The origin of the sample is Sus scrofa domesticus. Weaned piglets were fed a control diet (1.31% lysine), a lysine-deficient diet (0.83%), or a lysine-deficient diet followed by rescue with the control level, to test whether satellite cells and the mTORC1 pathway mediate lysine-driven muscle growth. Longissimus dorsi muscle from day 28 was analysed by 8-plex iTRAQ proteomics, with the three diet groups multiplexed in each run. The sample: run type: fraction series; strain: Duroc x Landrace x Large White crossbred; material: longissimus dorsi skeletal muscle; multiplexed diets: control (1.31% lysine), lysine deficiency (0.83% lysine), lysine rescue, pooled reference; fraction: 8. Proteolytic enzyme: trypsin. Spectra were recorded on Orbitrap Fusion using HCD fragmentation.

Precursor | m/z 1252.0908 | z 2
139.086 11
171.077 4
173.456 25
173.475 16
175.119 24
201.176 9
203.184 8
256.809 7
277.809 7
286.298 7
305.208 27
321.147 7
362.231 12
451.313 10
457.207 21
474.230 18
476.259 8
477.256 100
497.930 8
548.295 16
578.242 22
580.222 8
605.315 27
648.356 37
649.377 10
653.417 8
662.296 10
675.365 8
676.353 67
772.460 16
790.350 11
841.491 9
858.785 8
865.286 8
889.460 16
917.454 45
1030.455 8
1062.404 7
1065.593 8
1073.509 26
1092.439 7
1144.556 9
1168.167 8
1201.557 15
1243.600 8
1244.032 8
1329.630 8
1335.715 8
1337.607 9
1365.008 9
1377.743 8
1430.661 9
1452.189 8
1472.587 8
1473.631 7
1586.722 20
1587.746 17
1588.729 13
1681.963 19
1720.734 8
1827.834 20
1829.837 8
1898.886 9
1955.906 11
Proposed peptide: (+304.21)-GDAGAP(+15.99)GAP(+15.99)GSQGAP(+15.99)GLQGMP(+15.99)GER (70%)
Neutral mass: 2502.167 Da
Annotated peaks: 175.119 = y1, 474.230 = y4, 662.296 = y6, 790.350 = y7, 1073.509 = y10, 1144.556 = y11, 1201.557 = y12, 1329.630 = y13, 1586.722 = y16, 1827.834 = y19, 1955.906 = y21, 362.231 = b1, 477.256 = b2, 548.295 = b3, 605.315 = b4, 676.353 = b5, 917.454 = b8, 1430.661 = b14, 1898.886 = b19, 457.207 = y4-NH3, 648.356 = a5, 1243.600 = prec-NH3++, 171.077 = int. P(+15.99)G